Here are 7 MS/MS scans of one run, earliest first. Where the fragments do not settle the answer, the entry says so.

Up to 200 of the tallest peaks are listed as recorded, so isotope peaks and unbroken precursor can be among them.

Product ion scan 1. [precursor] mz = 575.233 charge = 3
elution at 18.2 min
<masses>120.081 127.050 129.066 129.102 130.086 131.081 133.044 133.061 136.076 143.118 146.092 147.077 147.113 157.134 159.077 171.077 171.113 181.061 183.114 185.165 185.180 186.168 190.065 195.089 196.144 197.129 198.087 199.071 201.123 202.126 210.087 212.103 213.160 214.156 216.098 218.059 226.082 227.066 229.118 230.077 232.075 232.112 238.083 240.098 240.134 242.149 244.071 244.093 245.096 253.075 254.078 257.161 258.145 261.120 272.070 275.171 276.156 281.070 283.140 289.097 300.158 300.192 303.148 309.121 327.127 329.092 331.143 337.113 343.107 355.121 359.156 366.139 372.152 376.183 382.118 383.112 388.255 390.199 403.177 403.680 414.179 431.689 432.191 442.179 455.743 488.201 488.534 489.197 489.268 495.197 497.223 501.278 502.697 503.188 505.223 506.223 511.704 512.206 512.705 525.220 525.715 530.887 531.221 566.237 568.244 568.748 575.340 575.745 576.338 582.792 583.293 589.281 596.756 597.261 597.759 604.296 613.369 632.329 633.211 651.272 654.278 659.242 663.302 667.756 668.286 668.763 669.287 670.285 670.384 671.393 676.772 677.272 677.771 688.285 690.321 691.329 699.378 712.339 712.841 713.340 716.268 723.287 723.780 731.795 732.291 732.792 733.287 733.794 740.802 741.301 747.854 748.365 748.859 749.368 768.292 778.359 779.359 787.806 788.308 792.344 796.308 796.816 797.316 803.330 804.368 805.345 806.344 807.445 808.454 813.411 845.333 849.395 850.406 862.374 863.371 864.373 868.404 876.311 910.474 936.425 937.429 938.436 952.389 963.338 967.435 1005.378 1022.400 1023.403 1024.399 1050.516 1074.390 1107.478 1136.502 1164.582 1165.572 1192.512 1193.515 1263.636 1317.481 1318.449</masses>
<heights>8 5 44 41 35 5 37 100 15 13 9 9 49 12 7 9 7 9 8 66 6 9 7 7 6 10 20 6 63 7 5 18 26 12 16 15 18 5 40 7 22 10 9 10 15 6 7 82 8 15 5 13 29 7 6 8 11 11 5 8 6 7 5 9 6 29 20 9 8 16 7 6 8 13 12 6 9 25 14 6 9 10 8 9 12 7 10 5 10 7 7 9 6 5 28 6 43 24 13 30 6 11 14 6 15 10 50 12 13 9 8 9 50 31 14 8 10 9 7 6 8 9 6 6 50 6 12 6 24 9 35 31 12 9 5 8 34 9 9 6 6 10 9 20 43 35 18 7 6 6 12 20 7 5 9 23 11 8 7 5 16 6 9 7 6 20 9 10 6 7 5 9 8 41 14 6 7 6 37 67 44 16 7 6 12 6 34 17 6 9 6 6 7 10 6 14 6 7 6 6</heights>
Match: N(deam)QQC(cam)GLC(cam)GHYDNEK - 0.70 or NQ(deam)QC(cam)GLC(cam)GHYDNEK - 0.25
The peaks do not settle the modification site.
Precursor neutral mass: 1722.677 Da
Peaks accounted for under the best match:
129.102,y1-H2O
130.086,y1-NH3
133.044,immonium C(cam)
136.076,immonium Y
147.113,y1
216.098,a2
226.082,b2-H2O
227.066,b2-NH3
244.093,b2
245.096,b2 M+1
258.145,y2-H2O
276.156,y2
331.143,internal-C(cam)GL
355.121,b3-NH3
372.152,b3
390.199,y3
403.177,y6++
403.680,y6++ M+1
431.689,y7++
432.191,y7++ M+1
488.201,y4-NH3
502.697,y8-H2O++
503.188,y8-NH3++
505.223,y4
506.223,y4 M+1
511.704,y8++
512.206,y8++ M+1
512.705,y8++ M+2
568.244,y9++
568.748,y9++ M+1
596.756,y10++
597.261,y10++ M+1
597.759,y10++ M+2
659.242,b11-NH3++
667.756,b11++
668.286,y5
669.287,y5 M+1
670.285,y5 M+2
676.772,y11++
677.272,y11++ M+1
677.771,y11++ M+2
731.795,y12-H2O++
732.291,y12-NH3++
732.792,y12-NH3++ M+1
733.287,y12-NH3++ M+2
733.794,y12-NH3++ M+3
740.802,y12++
741.301,y12++ M+1
796.308,y13-NH3++
796.816,y13-NH3++ M+1
797.316,y13-NH3++ M+2
805.345,y6
806.344,y6 M+1
845.333,y7-NH3
862.374,y7
863.371,y7 M+1
864.373,y7 M+2
1005.378,y8-NH3
1022.400,y8
1023.403,y8 M+1
1024.399,y8 M+2
1192.512,y10
1193.515,y10 M+1

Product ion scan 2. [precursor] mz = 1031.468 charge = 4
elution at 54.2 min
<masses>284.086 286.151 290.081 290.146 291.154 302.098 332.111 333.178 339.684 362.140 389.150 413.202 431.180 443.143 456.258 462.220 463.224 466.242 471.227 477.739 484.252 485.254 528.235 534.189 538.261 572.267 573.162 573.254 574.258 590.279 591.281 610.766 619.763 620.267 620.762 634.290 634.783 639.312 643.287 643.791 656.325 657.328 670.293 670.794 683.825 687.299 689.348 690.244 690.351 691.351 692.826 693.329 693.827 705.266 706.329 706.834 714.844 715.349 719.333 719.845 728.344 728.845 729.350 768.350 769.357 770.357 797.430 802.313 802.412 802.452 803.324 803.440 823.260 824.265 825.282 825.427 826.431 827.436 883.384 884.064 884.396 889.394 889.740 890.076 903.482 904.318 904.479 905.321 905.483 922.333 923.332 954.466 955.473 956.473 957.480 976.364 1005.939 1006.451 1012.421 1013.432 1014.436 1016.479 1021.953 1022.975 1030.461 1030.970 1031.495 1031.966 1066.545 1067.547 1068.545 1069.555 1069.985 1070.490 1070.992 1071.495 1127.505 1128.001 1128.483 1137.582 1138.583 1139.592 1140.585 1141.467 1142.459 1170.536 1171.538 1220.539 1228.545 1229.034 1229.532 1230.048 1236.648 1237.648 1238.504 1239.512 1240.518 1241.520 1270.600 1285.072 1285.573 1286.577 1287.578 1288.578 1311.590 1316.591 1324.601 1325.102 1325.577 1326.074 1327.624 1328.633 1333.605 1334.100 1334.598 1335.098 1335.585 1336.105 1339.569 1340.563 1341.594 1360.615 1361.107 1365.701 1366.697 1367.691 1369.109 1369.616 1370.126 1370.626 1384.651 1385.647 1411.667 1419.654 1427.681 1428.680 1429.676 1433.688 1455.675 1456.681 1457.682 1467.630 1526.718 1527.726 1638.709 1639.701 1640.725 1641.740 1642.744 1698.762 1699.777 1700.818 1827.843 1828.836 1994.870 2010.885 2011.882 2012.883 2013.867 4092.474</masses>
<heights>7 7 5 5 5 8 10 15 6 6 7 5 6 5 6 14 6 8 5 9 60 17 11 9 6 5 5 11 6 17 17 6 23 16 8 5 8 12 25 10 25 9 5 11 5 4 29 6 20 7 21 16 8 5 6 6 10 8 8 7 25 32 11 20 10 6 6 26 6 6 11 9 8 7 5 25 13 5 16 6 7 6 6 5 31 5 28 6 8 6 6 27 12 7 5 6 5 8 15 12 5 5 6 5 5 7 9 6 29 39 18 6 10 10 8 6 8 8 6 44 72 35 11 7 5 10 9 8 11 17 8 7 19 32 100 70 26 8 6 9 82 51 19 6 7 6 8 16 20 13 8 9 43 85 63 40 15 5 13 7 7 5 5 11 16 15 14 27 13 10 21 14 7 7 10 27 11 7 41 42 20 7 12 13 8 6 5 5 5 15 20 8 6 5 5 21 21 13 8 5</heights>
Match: REPTPPFETDDVAPLSDDKPQFGNQTPEEDETTFDR picked at isotope +2 - 0.99
Mods: none
Chemical formula: C177H262N46O68
Calculated monoisotopic mass: 4119.8458 Da
Explained intensity: 61%
Precursor neutral mass: 4121.843 Da (M+2 peak)
Peaks accounted for:
286.151,b2
290.146,y2
291.154,b5++
332.111,internal-TDD
339.684,b6++
413.202,internal-PLSD
431.180,internal-TDDV
456.258,a4
466.242,b4-H2O
471.227,internal-PPFE
477.739,b8++
484.252,b4
485.254,b4 M+1
538.261,y4
610.766,y10-H2O++
619.763,y10++
620.267,y10++ M+1
634.290,b11-H2O++
634.783,b11-NH3++
639.312,y5
643.287,b11++
643.791,b11++ M+1
656.325,internal-PLSDDK
657.328,internal-PLSDDK M+1
670.293,y11++
670.794,y11++ M+1
683.825,b12-H2O++
687.299,internal-PPFETD
692.826,b12++
693.329,b12++ M+1
693.827,b12++ M+2
719.333,b13-H2O++
728.344,b13++
728.845,b13++ M+1
729.350,b13++ M+2
768.350,y6
769.357,y6 M+1
770.357,y6 M+2
797.430,a7
825.427,b7
826.431,b7 M+1
827.436,b7 M+2
883.384,y7
889.394,y23+++
954.466,b8
955.473,b8 M+1
956.473,b8 M+2
957.480,b8 M+3
1005.939,y17++
1012.421,y8
1013.432,y8 M+1
1014.436,y8 M+2
1030.970,precursor++++
1069.985,y18++
1070.490,y18++ M+1
1070.992,y18++ M+2
1071.495,y18++ M+3
1127.505,y19++
1128.001,y19++ M+1
1141.467,y9
1170.536,b10
1171.538,b10 M+1
1228.545,y21++
1238.504,y10
1239.512,y10 M+1
1240.518,y10 M+2
1241.520,y10 M+3
1270.600,b23++
1285.072,y22++
1285.573,b11
1286.577,b11 M+1
1287.578,b11 M+2
1288.578,b11 M+3
1324.601,y23-H2O++
1325.102,y23-NH3++
1327.624,b24++
1333.605,y23++
1334.100,y23++ M+1
1334.598,y23++ M+2
1335.098,y23++ M+3
1339.569,y11
1340.563,y11 M+1
1360.615,y24-NH3++
1361.107,y24-NH3++ M+1
1369.109,y24++
1369.616,y24++ M+1
1370.126,y24++ M+2
1370.626,y24++ M+3
1384.651,b12
1385.647,b12 M+1
1427.681,a13
1428.680,a13 M+1
1429.676,a13 M+2
1433.688,b26-NH3++
1455.675,b13
1456.681,b13 M+1
1457.682,b13 M+2
1467.630,y12
1638.709,y14
1639.701,y14 M+1
2010.885,y17
2011.882,y17 M+1
2012.883,y17 M+2

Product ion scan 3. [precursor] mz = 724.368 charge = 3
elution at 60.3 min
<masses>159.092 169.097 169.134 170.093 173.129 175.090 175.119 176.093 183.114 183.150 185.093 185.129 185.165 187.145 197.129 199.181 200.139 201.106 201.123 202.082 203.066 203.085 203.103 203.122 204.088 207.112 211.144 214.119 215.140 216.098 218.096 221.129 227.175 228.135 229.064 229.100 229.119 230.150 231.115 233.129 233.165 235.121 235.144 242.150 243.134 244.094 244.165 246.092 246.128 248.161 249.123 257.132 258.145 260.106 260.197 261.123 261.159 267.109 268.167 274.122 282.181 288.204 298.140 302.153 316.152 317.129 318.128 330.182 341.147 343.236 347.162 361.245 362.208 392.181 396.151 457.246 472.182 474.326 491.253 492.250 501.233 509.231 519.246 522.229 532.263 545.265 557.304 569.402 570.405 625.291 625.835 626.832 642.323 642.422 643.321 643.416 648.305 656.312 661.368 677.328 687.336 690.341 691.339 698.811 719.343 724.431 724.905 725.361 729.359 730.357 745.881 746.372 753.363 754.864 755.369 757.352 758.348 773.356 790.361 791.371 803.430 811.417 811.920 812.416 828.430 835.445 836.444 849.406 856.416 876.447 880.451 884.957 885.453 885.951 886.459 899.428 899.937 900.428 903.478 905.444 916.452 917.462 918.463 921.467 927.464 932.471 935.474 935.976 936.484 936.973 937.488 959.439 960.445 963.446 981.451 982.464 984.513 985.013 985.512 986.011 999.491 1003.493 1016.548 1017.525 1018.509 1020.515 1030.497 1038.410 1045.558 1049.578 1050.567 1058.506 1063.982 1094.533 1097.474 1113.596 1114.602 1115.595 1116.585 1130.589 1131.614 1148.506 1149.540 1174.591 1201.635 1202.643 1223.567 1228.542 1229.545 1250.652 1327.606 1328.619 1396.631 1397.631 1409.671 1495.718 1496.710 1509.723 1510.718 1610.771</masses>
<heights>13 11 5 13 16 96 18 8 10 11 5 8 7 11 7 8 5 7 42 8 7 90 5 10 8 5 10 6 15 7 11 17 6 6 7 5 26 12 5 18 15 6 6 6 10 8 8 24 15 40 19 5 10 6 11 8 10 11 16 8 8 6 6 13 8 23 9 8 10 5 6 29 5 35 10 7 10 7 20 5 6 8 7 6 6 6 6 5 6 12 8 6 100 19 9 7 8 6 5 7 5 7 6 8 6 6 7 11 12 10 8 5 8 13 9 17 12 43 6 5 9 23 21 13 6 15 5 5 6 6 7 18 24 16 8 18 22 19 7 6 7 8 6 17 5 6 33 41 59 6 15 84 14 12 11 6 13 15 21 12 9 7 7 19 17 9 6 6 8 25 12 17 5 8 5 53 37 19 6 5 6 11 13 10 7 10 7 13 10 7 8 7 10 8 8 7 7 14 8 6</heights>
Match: AMVTFIEEHPNEMPAILTK - 0.99
Mods: none
Chemical formula: C97H155N23O29S2
Calculated monoisotopic mass: 2170.0802 Da
Explained intensity: 31%
Precursor neutral mass: 2170.082 Da
Peaks accounted for:
175.090,a2
176.093,a2 M+1
203.085,b2
204.088,b2 M+1
230.150,y2-H2O
248.161,y2
282.181,internal-PAI
302.153,b3
341.147,internal-PNE
343.236,y3-H2O
361.245,y3
362.208,internal-TFI
396.151,internal-EEH
472.182,internal-PNEM
474.326,y4
491.253,internal-TFIE
519.246,internal-FIEE
532.263,b5-H2O
557.304,y10++
625.835,y11++
642.422,y6
811.417,y14++
811.920,y14++ M+1
812.416,y14++ M+2
876.447,y15-NH3++
884.957,y15++
885.453,y15++ M+1
885.951,y15++ M+2
886.459,y15++ M+3
935.474,y16++
935.976,y16++ M+1
936.484,y16++ M+2
1016.548,y9
1030.497,a9
1058.506,b9
1113.596,y10
1114.602,y10 M+1
1250.652,y11

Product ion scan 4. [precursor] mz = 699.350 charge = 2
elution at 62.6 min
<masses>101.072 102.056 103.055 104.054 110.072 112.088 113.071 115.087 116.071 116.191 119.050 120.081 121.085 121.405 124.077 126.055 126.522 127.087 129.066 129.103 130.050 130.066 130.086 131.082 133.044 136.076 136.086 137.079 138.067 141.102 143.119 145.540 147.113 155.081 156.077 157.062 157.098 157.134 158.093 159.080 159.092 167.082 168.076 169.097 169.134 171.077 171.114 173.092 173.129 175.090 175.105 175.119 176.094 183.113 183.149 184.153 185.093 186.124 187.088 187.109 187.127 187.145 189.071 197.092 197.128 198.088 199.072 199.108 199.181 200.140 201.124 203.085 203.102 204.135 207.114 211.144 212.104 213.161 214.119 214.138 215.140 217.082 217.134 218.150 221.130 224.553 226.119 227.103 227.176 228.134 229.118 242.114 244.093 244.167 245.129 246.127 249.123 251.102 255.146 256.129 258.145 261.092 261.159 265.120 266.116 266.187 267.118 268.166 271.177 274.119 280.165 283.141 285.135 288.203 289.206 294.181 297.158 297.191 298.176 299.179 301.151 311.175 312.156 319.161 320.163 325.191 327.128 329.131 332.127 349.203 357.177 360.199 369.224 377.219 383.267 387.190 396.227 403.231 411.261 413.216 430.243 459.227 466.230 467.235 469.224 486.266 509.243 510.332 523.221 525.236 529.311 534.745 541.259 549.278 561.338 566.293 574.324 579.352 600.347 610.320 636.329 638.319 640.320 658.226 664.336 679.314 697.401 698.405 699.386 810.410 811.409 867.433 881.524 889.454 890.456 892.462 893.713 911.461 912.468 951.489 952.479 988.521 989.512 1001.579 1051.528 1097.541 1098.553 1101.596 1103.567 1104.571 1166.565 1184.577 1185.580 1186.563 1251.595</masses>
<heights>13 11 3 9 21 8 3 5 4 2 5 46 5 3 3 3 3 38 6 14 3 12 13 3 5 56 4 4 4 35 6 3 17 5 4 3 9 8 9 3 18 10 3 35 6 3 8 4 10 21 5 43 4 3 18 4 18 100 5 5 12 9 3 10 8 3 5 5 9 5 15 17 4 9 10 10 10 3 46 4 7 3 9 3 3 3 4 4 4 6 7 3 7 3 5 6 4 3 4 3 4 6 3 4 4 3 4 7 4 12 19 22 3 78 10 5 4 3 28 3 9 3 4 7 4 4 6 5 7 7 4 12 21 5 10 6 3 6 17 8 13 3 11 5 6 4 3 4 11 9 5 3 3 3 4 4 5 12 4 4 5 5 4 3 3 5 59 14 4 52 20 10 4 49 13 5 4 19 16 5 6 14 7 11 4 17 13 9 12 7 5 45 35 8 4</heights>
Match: NVSWTPFYDIR - 0.99
Mods: none
Chemical formula: C66H92N16O18
Calculated monoisotopic mass: 1396.6776 Da
Explained intensity: 36%
Precursor neutral mass: 1396.685 Da
Peaks accounted for:
112.088,immonium R-NH3
120.081,immonium F
121.085,immonium F M+1
136.076,immonium Y
137.079,immonium Y M+1
158.093,y1-NH3
159.092,immonium W
175.119,y1
186.124,a2
187.127,a2 M+1
197.092,b2-NH3
214.119,b2
271.177,y2-NH3
283.141,b3-H2O
288.203,y2
289.206,y2 M+1
301.151,b3
403.231,y3
469.224,b4-H2O
509.243,internal-TPFY
523.221,internal-PFYD
549.278,y8++
566.293,y4
810.410,y6
811.409,y6 M+1
911.461,y7
912.468,y7 M+1
1097.541,y8
1098.553,y8 M+1
1166.565,y9-H2O
1184.577,y9
1185.580,y9 M+1

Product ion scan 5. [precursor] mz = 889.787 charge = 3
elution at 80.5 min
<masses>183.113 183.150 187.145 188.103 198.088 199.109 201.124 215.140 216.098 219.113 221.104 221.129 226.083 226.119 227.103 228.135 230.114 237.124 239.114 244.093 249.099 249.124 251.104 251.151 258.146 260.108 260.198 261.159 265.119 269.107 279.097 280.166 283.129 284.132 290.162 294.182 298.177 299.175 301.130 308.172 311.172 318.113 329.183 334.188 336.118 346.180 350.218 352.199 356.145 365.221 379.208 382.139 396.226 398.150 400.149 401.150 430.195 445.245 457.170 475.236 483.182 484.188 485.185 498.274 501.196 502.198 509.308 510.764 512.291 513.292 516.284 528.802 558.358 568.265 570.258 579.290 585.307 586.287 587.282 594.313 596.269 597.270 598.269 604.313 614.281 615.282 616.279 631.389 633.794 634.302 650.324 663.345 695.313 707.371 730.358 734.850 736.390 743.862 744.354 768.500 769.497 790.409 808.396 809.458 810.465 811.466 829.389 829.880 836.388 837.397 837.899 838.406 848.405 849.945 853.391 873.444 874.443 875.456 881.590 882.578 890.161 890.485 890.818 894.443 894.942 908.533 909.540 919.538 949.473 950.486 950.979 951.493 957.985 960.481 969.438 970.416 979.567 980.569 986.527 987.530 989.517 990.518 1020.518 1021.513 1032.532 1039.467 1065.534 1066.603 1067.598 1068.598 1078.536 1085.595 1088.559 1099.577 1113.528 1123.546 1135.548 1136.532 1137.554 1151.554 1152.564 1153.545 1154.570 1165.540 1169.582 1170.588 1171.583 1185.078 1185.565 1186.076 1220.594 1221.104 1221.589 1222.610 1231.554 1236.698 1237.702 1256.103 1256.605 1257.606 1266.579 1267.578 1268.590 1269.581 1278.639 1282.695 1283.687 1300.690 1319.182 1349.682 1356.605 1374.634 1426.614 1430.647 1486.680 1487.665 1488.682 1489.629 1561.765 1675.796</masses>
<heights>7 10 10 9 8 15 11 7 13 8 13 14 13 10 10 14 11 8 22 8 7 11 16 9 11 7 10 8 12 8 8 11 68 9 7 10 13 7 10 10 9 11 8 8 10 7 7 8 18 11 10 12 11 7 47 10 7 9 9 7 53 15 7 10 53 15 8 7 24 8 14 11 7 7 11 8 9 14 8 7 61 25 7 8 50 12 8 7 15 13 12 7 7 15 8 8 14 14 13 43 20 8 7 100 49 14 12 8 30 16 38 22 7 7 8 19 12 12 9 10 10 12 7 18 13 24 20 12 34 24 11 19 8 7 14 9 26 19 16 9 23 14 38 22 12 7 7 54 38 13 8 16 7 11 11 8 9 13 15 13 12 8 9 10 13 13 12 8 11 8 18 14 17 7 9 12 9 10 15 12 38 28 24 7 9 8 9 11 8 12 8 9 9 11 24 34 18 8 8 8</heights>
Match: INVDHAGELAMDYGISAVPTVFAFK picked at isotope +2 - 0.99
Mods: none
Chemical formula: C122H185N29O36S
Calculated monoisotopic mass: 2664.3258 Da
Explained intensity: 31%
Precursor neutral mass: 2666.339 Da (M+2 peak)
Peaks accounted for:
183.113,y3++
228.135,b2
258.146,internal-GIS
280.166,internal-VPT-H2O
294.182,y2
298.177,internal-VPT
318.113,internal-AMD
329.183,internal-GISA
336.118,internal-DYG
365.221,y3
396.226,y7-H2O++
445.245,internal-PTVF
475.236,b9++
510.764,b10++
512.291,y4
513.292,y4 M+1
516.284,internal-PTVFA
579.290,b5
633.794,b12++
650.324,b6
808.396,a8
809.458,y7
810.465,y7 M+1
811.466,y7 M+2
836.388,b8
837.397,b8 M+1
838.406,b8 M+2
849.945,y16-H2O++
908.533,y8
909.540,y8 M+1
949.473,b9
979.567,y9
980.569,y9 M+1
1020.518,b10
1021.513,b10 M+1
1066.603,y10
1067.598,y10 M+1
1068.598,y10 M+2
1151.554,b11
1152.564,b11 M+1
1236.698,y12
1237.702,y12 M+1
1266.579,b12
1267.578,b12 M+1
1268.590,b12 M+2
1486.680,b14

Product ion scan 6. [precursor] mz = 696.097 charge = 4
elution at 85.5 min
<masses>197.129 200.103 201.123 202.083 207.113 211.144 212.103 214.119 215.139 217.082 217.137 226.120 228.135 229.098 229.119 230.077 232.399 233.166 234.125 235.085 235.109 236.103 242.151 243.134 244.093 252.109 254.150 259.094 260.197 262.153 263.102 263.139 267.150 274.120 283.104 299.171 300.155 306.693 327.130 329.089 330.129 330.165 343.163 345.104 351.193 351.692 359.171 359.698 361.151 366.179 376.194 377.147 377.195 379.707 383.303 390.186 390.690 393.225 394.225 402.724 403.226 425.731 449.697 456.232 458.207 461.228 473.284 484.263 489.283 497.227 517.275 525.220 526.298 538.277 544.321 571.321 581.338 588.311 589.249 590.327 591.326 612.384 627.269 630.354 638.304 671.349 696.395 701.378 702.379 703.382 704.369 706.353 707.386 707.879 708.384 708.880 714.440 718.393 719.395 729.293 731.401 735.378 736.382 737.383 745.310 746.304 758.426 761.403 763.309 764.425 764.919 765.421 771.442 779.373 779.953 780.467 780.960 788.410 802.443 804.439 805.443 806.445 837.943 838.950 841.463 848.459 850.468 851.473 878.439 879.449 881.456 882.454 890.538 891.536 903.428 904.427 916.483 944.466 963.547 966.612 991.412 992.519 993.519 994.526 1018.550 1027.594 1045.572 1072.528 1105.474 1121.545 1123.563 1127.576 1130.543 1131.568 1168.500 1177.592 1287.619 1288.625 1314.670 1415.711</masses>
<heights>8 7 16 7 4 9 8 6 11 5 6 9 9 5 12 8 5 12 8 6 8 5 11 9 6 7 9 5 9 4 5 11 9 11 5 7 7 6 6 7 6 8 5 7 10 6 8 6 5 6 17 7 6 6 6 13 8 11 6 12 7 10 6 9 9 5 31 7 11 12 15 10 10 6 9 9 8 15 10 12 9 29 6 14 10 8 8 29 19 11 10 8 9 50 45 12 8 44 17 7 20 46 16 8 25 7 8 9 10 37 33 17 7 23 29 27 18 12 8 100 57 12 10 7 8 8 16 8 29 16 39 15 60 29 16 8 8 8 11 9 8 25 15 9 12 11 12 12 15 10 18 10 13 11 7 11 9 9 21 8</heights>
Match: MPSC(cam)LSSLDNFLSWNHPIVSSFIK picked at isotope +2 - 0.90
Mods: carbamidomethylation on C4
Chemical formula: C126H191N31O36S2
Calculated monoisotopic mass: 2778.3509 Da
Explained intensity: 17%
Precursor neutral mass: 2780.359 Da (M+2 peak)
Peaks accounted for:
229.098,b2
260.197,y2
571.321,y10++
581.338,y5
589.249,b5
707.879,y12++
708.384,y12++ M+1
708.880,y12++ M+2
745.310,b7-H2O
763.309,b7
764.425,y13++
837.943,y14++
890.538,y8
891.536,y8 M+1
991.412,b9
1027.594,y9
1105.474,b10

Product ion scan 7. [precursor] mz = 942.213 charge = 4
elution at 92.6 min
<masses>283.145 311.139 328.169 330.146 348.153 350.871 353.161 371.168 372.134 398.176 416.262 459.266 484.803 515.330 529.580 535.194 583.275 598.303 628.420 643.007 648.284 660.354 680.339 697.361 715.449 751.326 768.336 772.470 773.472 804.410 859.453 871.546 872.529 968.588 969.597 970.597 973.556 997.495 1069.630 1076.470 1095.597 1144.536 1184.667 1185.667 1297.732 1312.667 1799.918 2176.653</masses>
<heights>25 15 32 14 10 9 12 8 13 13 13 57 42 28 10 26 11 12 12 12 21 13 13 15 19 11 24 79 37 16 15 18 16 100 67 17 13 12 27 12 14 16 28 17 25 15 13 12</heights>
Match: FYSPSWPYSYIGEQNPC(cam)NYILDTPVGSLVQIR picked at isotope +2 - 0.85 or another sequence or form - 0.15
Mods: carbamidomethylation on C17
Chemical formula: C174H251N41O51S
Calculated monoisotopic mass: 3762.8028 Da
Explained intensity: 63%
Precursor neutral mass: 3764.823 Da (M+2 peak)
Peaks accounted for:
283.145,a2
311.139,b2
372.134,internal-NPC(cam)
398.176,b3
416.262,y3
484.803,y9++
515.330,y4
535.194,internal-PC(cam)NY
628.420,y5
648.284,internal-PC(cam)NYI
715.449,y6
768.336,b6
772.470,y7
773.472,y7 M+1
871.546,y8
968.588,y9
969.597,y9 M+1
970.597,y9 M+2
1069.630,y10
1184.667,y11
1185.667,y11 M+1
1297.732,y12

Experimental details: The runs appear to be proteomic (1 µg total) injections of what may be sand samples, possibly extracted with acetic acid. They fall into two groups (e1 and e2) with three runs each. Protease for the digest: trypsin. Fragmentation = HCD.